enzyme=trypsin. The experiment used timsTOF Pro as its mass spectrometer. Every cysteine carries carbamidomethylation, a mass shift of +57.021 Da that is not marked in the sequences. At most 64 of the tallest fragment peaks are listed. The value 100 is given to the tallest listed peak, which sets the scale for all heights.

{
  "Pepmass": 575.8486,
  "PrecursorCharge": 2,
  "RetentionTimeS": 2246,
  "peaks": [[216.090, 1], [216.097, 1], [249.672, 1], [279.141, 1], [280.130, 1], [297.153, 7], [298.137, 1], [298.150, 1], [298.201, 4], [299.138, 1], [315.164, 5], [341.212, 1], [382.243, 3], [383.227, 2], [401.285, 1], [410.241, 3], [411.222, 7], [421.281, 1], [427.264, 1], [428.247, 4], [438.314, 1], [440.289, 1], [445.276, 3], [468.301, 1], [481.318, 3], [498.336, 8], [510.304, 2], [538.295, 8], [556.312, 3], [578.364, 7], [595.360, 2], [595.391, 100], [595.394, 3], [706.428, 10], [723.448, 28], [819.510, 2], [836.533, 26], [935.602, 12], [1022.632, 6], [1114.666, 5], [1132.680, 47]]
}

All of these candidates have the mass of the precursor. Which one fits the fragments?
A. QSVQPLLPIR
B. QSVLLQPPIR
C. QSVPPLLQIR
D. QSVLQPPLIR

D
Matched b and y ions by option: 7 for A, 8 for B, 6 for C and 13 for D.

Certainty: 99%
Fragment annotation:
y6+	723.448
y7+	836.533
y8+	935.602
y6-NH3+	706.428
y4+	498.336
b5-H2O+	538.295
b3-H2O+	297.153
y5-NH3+	578.364
b4-NH3+	411.222
y9+	1022.632
b3+	315.164
y5++	298.201
b4+	428.247
y5+	595.394
y4-NH3+	481.318
b4-H2O+	410.241
b5+	556.312
y7-NH3+	819.510
b3-NH3+	298.137
y8++	468.301
internal-PPLI	421.281
b2+	216.097
y3+	401.285